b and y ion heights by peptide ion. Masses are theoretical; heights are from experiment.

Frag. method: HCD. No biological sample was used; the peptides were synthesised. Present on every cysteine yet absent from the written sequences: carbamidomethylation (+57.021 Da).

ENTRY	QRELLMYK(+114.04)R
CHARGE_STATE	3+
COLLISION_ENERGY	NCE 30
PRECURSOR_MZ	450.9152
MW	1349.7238
175.1190  210 y1;
207.6084  30 b3 2+;
264.1505  60 b4 2+;
285.1670  30 b2;
290.6637  60 y3 2+;
320.6925  20 b5 2+;
356.1840  60 y4 2+;
386.2127  40 b6 2+;
414.2096  270 b3;
417.2568  300 y2;
527.2936  939 b4;
580.3202  999 y3;
611.8399  50 y8 2+;
640.3777  809 b5;
711.3607  819 y4;
771.4182  150 b6;
824.4447  70 y5;
934.4815  20 b7

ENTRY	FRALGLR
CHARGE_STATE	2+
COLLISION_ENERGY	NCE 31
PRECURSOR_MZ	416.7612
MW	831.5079
175.1190  569 y1;
288.2030  40 y2;
304.1768  110 b2;
343.2270  110 y6 2+;
345.2245  190 y3;
375.2139  120 b3;
458.3085  250 y4;
488.2980  120 b4;
529.3456  999 y5;
545.3195  519 b5;
658.4035  330 b6

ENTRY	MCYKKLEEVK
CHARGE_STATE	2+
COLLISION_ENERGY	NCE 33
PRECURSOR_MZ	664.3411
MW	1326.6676
147.1128  759 y1;
246.1812  829 y2;
292.0784  999 b2;
375.2238  130 y3;
455.1417  190 b3;
504.2664  230 y4;
518.8055  210 y8 2+;
541.7541  130 b8 2+;
591.2883  170 b9 2+;
598.8208  769 y9 2+;
617.3505  310 y5;
711.3317  120 b5;
745.4454  679 y6;
824.4157  130 b6;
873.5404  470 y7;
953.4583  200 b7;
1036.6038  709 y8;
1082.5009  340 b8;
1181.5693  180 b9;
1196.6344  170 y9

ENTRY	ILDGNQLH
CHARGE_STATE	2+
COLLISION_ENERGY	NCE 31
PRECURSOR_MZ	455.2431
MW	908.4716
156.0768  579 y1;
227.1754  220 b2;
269.1608  360 y2;
397.2194  60 y3;
568.2838  430 y5;
641.3253  60 b6;
683.3107  999 y6;
796.3948  480 y7

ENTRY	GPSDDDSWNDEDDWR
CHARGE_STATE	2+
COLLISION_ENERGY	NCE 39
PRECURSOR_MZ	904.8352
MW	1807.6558
155.0815  200 b2;
175.1190  270 y1;
242.1135  70 b3;
357.1405  50 b4;
361.1983  999 y2;
472.1674  30 b5;
476.2252  130 y3;
720.2947  140 y5;
835.3217  70 y6;
949.3646  110 y7;
1135.4440  40 y8;
1222.4760  120 y9;
1337.5029  50 y10

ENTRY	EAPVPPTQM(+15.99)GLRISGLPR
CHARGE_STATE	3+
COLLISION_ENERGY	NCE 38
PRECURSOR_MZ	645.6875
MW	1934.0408
175.1190  290 y1;
201.0870  258 b2;
272.1717  129 y2;
298.1397  226 b3;
397.2082  32 b4;
442.2773  64 y4;
484.8036  129 y9 2+;
529.3093  97 y5;
558.3214  64 y10 2+;
622.3506  97 y11 2+;
642.3933  97 y6;
672.8745  226 y12 2+;
692.3614  64 b7;
721.4008  774 y13 2+;
769.9272  999 y14 2+;
819.4614  64 y15 2+;
867.9878  97 y16 2+

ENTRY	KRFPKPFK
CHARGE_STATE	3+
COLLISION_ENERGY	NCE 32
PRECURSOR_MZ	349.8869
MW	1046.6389
147.1128  671 y1;
196.1206  246 y3 2+;
216.6395  33 b3 2+;
285.2033  328 b2;
294.1812  999 y2;
308.6945  33 y5 2+;
329.2134  246 b5 2+;
377.7398  164 b6 2+;
391.2340  819 y3;
432.2718  180 b3;
451.2740  49 b7 2+;
460.2793  115 y7 2+;
519.3289  49 y4;
529.3245  917 b4;
657.4195  508 b5

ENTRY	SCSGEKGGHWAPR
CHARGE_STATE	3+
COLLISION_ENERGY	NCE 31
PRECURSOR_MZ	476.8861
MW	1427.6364
175.1190  190 y1;
248.0699  190 b2;
272.1717  160 y2;
333.6772  40 y5 2+;
335.1020  10 b3;
343.2088  190 y3;
390.6986  60 y7 2+;
450.6851  10 b9 2+;
454.7461  210 y8 2+;
519.2674  50 y9 2+;
529.2881  370 y4;
547.7781  260 y10 2+;
591.2941  999 y11 2+;
666.3470  90 y5;
671.3094  60 y12 2+;
723.3685  130 y6;
763.3040  10 b8;
780.3900  360 y7;
900.3629  30 b9;
908.4849  60 y8

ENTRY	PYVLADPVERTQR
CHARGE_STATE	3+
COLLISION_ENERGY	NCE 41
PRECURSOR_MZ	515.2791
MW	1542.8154
175.1190  190 y1;
261.1234  170 b2;
280.6668  50 y4 2+;
303.1775  10 y2;
345.1881  10 y5 2+;
360.1918  40 b3;
404.2252  40 y3;
443.2487  999 y7 2+;
500.7621  10 y8 2+;
536.2807  30 y9 2+;
560.3263  20 y4;
592.8228  120 y10 2+;
642.3569  90 y11 2+;
689.3689  10 y5;
723.8886  50 y12 2+;
885.4901  30 y7

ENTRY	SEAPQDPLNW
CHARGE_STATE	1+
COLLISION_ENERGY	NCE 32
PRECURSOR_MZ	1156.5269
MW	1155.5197
205.0972  40 y1;
217.0819  60 b2;
288.1190  70 b3;
319.1401  519 y2;
432.2242  70 y3;
513.2303  70 b5;
529.2769  999 y4;
628.2573  170 b6;
644.3038  180 y5;
725.3101  40 b7;
772.3624  30 y6;
838.3941  110 b8;
869.4152  549 y7;
940.4523  150 y8;
952.4371  60 b9

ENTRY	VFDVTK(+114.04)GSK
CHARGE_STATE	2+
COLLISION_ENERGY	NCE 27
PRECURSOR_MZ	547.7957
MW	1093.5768
147.1128  50 y1;
234.1448  20 y2;
247.1441  200 b2;
291.1663  80 y3;
362.1711  220 b3;
424.7272  30 y7 2+;
461.2395  20 b4;
498.2614  220 y8 2+;
533.3042  80 y4;
634.3519  320 y5;
733.4203  200 y6;
804.4250  30 b6;
848.4472  999 y7;
948.4785  20 b8;
995.5156  280 y8

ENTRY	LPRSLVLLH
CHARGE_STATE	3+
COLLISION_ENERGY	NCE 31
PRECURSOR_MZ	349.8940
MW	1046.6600
156.0768  999 y1;
227.6423  10 b4 2+;
269.1608  180 y2;
382.2449  80 y3;
419.2689  20 y7 2+;
454.2773  80 b4;
467.7953  310 y8 2+;
481.3133  30 y4;
567.3613  80 b5;
666.4297  310 b6;
779.5138  340 b7